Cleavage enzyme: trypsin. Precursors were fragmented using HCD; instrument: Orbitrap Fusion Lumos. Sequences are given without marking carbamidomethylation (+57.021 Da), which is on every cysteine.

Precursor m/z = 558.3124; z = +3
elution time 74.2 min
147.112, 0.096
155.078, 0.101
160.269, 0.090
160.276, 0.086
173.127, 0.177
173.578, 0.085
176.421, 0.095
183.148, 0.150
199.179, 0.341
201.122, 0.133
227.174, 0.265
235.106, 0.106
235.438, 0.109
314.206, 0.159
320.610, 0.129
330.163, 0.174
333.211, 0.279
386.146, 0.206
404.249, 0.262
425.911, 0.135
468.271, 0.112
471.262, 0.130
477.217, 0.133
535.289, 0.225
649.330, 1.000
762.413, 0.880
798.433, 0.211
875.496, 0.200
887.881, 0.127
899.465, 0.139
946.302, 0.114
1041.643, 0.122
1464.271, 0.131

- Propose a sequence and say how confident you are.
  ILSLEQNLLNMASVK (99%)

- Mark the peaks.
  y6 = 649.330, y7 = 762.413, a2 = 199.179, y3 = 333.211, b2 = 227.174, y4 = 404.249, y5 = 535.289, b7 = 798.433, y8 = 875.496, int(LS-CO) = 173.127, int(SLE) = 330.163, b3 = 314.206, int(LS) = 201.122, y1 = 147.112